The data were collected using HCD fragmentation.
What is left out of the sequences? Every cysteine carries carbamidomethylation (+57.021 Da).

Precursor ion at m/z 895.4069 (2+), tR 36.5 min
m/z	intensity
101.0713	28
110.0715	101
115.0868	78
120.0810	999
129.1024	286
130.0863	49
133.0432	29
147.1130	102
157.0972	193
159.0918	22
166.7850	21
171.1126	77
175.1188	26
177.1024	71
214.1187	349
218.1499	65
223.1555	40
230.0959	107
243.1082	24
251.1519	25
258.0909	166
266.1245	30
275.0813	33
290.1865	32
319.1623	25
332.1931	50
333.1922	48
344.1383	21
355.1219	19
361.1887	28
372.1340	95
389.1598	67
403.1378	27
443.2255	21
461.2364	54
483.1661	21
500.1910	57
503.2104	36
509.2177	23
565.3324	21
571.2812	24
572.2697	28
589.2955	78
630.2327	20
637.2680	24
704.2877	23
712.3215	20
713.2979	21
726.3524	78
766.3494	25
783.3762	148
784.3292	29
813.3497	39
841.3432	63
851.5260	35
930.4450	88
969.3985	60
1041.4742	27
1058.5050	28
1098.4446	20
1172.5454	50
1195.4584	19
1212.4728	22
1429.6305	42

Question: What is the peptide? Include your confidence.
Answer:
- [Carbamyl]-LGFPCNQFGHQENAK (very high, 99%)

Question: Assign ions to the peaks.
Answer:
101.0713	Imm-Q
110.0715	Imm-H
120.0810	Imm-F
129.1024	a1+
130.0863	y1-NH3+
133.0432	Imm-C(cam)
147.1130	y1+
157.0972	b1+
214.1187	b2+
218.1499	y2+
230.0959	internal PC-CO
243.1082	internal NQ
258.0909	internal PC
266.1245	internal HQ
275.0813	internal CN
332.1931	y3+
333.1922	a3+
361.1887	b3+
372.1340	internal PCN
403.1378	internal CNQ
443.2255	y4-H2O+
461.2364	y4+
500.1910	internal PCNQ
571.2812	y5-H2O+
572.2697	y5-NH3+
589.2955	y5+
704.2877	internal PCNQFG
726.3524	y6+
766.3494	y7-NH3+
783.3762	y7+
813.3497	b14-H2O++
930.4450	y8+
1041.4742	y9-NH3+
1058.5050	y9+
1172.5454	y10+
1429.6305	y12+

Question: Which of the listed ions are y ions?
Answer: y1, y2, y3, y4, y5, y6, y7, y8, y9, y10 and y12.